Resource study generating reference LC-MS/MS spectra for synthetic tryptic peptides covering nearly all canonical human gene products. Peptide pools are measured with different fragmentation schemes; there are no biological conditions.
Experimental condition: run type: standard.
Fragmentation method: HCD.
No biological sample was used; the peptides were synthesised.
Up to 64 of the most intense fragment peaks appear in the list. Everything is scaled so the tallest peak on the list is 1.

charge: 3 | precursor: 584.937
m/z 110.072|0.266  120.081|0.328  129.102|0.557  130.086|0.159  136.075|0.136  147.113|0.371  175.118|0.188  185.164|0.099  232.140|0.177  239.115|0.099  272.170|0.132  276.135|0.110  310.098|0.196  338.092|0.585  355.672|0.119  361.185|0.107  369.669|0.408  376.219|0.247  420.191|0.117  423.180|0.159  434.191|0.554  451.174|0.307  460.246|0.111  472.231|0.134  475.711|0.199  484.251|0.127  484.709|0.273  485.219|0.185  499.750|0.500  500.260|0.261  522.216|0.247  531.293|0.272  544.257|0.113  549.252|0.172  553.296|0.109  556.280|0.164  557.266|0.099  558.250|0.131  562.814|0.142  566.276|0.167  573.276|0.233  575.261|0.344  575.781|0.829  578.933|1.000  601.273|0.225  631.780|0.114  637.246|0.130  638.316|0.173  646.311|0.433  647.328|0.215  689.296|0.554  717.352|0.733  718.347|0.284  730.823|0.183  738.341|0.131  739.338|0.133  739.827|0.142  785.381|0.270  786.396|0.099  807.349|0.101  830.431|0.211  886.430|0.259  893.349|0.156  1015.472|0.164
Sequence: RWEEHETFFDTQK (0.99)
Calculated monoisotopic mass: 1751.7903 Da; Share of listed intensity explained: 44%
Explained peaks:
m/z 110.072|0.266 [imm H]  120.081|0.328 [imm F]  129.102|0.557 [y1-H2O+]  130.086|0.159 [y1-NH3+]  136.075|0.136 [?]  147.113|0.371 [y1+]  175.118|0.188 [?]  185.164|0.099 [?]  232.140|0.177 [?]  239.115|0.099 [?]  272.170|0.132 [?]  276.135|0.110 [?]  310.098|0.196 [?]  338.092|0.585 [?]  355.672|0.119 [?]  361.185|0.107 [?]  369.669|0.408 [b5++]  376.219|0.247 [y3+]  420.191|0.117 [?]  423.180|0.159 [?]  434.191|0.554 [b6++]  451.174|0.307 [?]  460.246|0.111 [?]  472.231|0.134 [b3+]  475.711|0.199 [b7-H2O++]  484.251|0.127 [?]  484.709|0.273 [b7++]  485.219|0.185 [?]  499.750|0.500 [?]  500.260|0.261 [?]  522.216|0.247 [?]  531.293|0.272 [?]  544.257|0.113 [?]  549.252|0.172 [?]  553.296|0.109 [?]  556.280|0.164 [?]  557.266|0.099 [?]  558.250|0.131 [b8++]  562.814|0.142 [?]  566.276|0.167 [?]  573.276|0.233 [a4+]  575.261|0.344 [?]  575.781|0.829 [?]  578.933|1.000 [precursor-H2O+++]  601.273|0.225 [b4+]  631.780|0.114 [b9++]  637.246|0.130 [?]  638.316|0.173 [y5+]  646.311|0.433 [?]  647.328|0.215 [?]  689.296|0.554 [b10++]  717.352|0.733 [?]  718.347|0.284 [?]  730.823|0.183 [b11-H2O++]  738.341|0.131 [b5+]  739.338|0.133 [?]  739.827|0.142 [b11++]  785.381|0.270 [y6+]  786.396|0.099 [?]  807.349|0.101 [?]  830.431|0.211 [?]  886.430|0.259 [y7+]  893.349|0.156 [?]  1015.472|0.164 [y8+]